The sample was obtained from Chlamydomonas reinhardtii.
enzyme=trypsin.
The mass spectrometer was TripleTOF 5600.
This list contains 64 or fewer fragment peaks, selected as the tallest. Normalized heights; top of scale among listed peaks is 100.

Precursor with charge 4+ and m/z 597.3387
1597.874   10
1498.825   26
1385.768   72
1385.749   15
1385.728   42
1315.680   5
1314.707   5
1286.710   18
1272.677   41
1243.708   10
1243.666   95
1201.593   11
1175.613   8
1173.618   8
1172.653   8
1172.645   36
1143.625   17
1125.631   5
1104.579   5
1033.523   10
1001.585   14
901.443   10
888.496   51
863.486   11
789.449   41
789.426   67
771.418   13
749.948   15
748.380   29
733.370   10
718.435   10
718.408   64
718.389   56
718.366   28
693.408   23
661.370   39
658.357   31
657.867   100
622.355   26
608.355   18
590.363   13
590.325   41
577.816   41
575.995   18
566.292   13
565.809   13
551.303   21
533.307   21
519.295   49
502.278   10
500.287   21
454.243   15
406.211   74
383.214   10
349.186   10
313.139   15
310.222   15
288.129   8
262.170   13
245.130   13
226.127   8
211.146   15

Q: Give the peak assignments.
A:
b2: 211.146
y2-NH3: 245.130
y3: 349.186
y4: 406.211
y5: 519.295
b11++: 551.303
b12-H2O++: 577.816
y6: 590.325
b14++: 657.867
y7: 661.370
y8: 718.389
y9-H2O: 771.418
y9: 789.426
b19++: 863.486
y10: 888.496
y11: 1001.585
y13-H2O: 1125.631
y13: 1143.625
b12: 1172.645
b13: 1243.666
a14: 1286.710
b14: 1314.707
b15: 1385.728
b16: 1498.825
b17: 1597.874

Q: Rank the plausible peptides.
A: LPVWAPHAAASAAAALVAGAALGSSR (prob. 99%)

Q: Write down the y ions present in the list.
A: y3, y4, y5, y6, y7, y8, y9, y10, y11 and y13.